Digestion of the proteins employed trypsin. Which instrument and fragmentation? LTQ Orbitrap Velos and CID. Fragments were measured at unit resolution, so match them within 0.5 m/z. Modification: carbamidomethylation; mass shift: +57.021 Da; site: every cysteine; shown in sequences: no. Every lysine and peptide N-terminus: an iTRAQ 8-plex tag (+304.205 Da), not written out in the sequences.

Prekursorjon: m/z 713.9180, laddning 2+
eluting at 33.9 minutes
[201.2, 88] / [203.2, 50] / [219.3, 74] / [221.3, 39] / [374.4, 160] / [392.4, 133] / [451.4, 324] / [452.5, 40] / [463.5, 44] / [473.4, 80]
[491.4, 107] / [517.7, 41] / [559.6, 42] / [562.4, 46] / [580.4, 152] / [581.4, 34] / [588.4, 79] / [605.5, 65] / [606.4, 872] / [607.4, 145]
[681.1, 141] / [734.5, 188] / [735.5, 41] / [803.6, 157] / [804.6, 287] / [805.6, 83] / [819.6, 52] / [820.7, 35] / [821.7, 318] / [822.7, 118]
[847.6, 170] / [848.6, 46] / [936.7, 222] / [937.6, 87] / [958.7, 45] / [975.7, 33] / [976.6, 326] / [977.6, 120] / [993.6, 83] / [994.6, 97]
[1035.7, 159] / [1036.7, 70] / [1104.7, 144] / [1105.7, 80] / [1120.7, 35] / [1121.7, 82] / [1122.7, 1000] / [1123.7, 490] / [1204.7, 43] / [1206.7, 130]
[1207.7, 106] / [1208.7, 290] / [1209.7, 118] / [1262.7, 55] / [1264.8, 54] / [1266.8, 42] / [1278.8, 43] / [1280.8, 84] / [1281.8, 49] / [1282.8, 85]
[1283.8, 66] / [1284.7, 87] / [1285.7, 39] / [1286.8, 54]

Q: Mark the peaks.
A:
ion	m/z
y1 +K	451.4
y2 +E	580.4
y4 +QL	821.7
y5 +D	936.7
y6 +V	1035.7
b1 +S	392.4
b2 +V	491.4
b3 +D	606.4
b4 +Q	734.5
b5 +L	847.6
b6 +E	976.6
y2-H2O	562.4
y4-H2O	803.6
y4-NH3	804.6
b2-H2O	473.4
b3-H2O	588.4
b6-H2O	958.7
a2	463.5
a5	819.6
y1 13C	452.5
y2 13C	581.4
b3 13C	607.4
b4 13C	735.5
y4-NH3 13C	805.6
y4 13C	822.7
b5 13C	848.6
y5 13C	937.6
b6 13C	977.6
y6 13C	1036.7

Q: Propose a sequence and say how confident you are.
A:
* SVDQLEK [99%]